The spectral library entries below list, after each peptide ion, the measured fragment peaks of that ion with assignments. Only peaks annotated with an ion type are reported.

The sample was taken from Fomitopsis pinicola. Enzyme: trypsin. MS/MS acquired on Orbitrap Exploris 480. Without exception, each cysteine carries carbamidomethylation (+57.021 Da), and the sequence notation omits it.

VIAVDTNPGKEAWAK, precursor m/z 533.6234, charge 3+
{129.102, 48} [y1-18] / {130.087, 12} [y1-17] / {147.113, 25} [y1] / {159.092, 11} [W immonium] / {185.165, 100} [a2] / {200.138, 6} [y2-18]
{201.124, 4} [y2-17] / {213.160, 33} [b2] / {218.150, 17} [y2] / {283.178, 8} [internal-PGK] / {284.196, 6} [b3] / {286.141, 11} [internal-AVD]
{404.228, 5} [y3] / {443.744, 9} [y8^2] / {475.275, 6} [y4] / {483.255, 4} [internal-PGKEA] / {500.766, 6} [y9^2] / {551.291, 8} [y10^2]
{600.292, 4} [y11-17^2] / {608.805, 10} [y11^2] / {658.334, 9} [y12^2] / {669.339, 13} [internal-PGKEAW] / {682.350, 14} [b13-18^2] / {685.349, 5} [y13-17^2]
{693.855, 13} [y13^2] / {694.356, 13} [y13^2 iso1] / {732.399, 5} [y6] / {789.427, 5} [y7] / {886.475, 57} [y8] / {983.487, 6} [y9-17]
{1101.574, 7} [y10] / {1216.596, 8} [y11]
Certainty: secure, 99%

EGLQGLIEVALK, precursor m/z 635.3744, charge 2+
{129.102, 26} [y1-18] / {147.113, 31} [y1] / {187.072, 55} [b2] / {299.171, 33} [internal-GLQ] / {331.234, 28} [y3] / {467.219, 32} [b5-18]
{559.343, 61} [y5] / {672.423, 50} [y6] / {842.536, 100} [y8]
Certainty: secure, 99%

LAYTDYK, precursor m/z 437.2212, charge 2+
{129.102, 65} [y1-18] / {130.086, 44} [y1-17] / {136.076, 100} [Y immonium] / {147.113, 77} [y1] / {157.134, 84} [a2] / {185.129, 33} [b2]
{310.176, 68} [y2] / {380.142, 18} [internal-YTD] / {425.202, 18} [y3] / {526.251, 25} [y4] / {689.319, 52} [y5] / {760.356, 42} [y6]
Certainty: secure, 99%

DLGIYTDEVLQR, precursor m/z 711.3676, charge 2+
{136.076, 38} [Y immonium] / {143.118, 22} [internal-LG-28] / {171.113, 10} [internal-LG] / {175.120, 23} [y1] / {201.123, 67} [a2] / {229.118, 35} [b2]
{286.140, 74} [b3] / {515.331, 14} [y4] / {644.375, 17} [y5] / {759.393, 23} [y6] / {860.446, 43} [y7] / {1023.510, 100} [y8]
{1193.612, 21} [y10]
Certainty: secure, 99%